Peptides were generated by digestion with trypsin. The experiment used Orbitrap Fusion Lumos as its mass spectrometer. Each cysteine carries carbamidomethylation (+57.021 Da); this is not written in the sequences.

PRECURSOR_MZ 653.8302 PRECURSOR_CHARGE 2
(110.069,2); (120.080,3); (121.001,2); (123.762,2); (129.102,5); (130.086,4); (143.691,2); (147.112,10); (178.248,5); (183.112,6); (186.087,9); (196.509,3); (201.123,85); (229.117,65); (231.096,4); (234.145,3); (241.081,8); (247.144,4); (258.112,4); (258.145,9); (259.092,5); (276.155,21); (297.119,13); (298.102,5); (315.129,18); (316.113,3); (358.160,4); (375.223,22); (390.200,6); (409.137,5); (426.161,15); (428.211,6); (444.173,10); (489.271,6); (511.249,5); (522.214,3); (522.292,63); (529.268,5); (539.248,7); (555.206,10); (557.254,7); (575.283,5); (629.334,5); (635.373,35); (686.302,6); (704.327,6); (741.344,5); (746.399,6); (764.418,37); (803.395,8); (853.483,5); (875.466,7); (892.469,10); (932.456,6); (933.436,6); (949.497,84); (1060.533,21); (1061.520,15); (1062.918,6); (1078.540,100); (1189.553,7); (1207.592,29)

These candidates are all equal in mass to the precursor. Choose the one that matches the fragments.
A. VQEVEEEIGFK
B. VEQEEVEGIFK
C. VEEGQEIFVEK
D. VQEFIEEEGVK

The answer is C, VEEGQEIFVEK.

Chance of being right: 0.99
Peak annotations: y9 (1078.540), a2 (201.123), y8 (949.497), b2 (229.117), y4 (522.292), y6 (764.418), y5 (635.373), y10 (1207.592), y3 (375.223), y9-H2O (1060.533), y2 (276.155), internal EGQ (315.129), y9-NH3 (1061.520), internal EGQ-H2O (297.119), internal EEGQ (444.173), y1 (147.112), y7 (892.469), y2-H2O (258.145), internal GQ (186.087), internal EE-H2O (241.081), internal EIFV (489.271), y6-H2O (746.399), internal GQEI (428.211), internal EIF (390.200), y1-H2O (129.102), internal EEG-H2O (298.102), internal EE (259.092), internal EE-CO (231.096), internal FV (247.144), b3 (358.160), y1-NH3 (130.086), internal EEG (316.113), F immonium (120.080)